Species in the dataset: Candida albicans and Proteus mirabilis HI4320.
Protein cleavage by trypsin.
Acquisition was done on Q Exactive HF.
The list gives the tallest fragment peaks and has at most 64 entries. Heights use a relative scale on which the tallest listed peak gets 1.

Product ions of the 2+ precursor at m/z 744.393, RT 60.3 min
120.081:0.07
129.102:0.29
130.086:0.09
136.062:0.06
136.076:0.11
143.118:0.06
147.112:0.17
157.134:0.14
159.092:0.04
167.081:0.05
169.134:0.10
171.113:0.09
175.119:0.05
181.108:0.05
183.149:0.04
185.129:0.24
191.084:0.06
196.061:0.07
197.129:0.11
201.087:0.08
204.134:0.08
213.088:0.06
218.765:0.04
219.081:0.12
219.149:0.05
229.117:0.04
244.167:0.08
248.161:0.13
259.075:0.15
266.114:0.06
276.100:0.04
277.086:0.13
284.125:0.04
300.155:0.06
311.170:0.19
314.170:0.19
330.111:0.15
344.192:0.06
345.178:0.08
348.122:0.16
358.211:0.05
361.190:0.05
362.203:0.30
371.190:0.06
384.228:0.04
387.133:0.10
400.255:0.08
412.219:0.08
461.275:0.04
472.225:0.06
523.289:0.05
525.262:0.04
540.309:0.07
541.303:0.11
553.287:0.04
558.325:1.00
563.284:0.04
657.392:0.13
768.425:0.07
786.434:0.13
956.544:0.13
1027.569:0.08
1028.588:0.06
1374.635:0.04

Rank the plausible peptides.
IAEM(+15.99)AGIEVPVNTK
Confidence: very strong

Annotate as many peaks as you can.
129.102	y1-H2O
130.086	y1-NH3
143.118	GI-CO internal
147.112	y1
157.134	a2
169.134	VP-CO internal
171.113	GI internal
185.129	b2
191.084	M(+15.99)A-CO internal
197.129	VP internal
201.087	AE internal
219.081	M(+15.99)A internal
229.117	EV internal
248.161	y2
259.075	EM(+15.99)-H2O internal
276.100	M(+15.99)AG internal
277.086	EM(+15.99) internal
300.155	GIE internal
311.170	PVN internal
314.170	b3
330.111	AEM(+15.99)-H2O internal
344.192	y3-H2O
345.178	y3-NH3
348.122	AEM(+15.99) internal
362.203	y3
371.190	AGIE internal
412.219	PVNT internal
461.275	y4
540.309	y5-H2O
541.303	y5-NH3
558.325	y5
657.392	y6
768.425	y7-H2O
786.434	y7
956.544	y9
1027.569	y10

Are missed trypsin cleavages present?
No missed cleavages.

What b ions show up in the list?
b2 and b3.

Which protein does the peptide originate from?
Aldehyde-alcohol dehydrogenase (adhE, B4EXR9, Proteus mirabilis), residues 304 to 317.

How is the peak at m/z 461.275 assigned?
At m/z 461.275 the ion is y4, which denotes the last 4 residues (VNTK), charge 1+.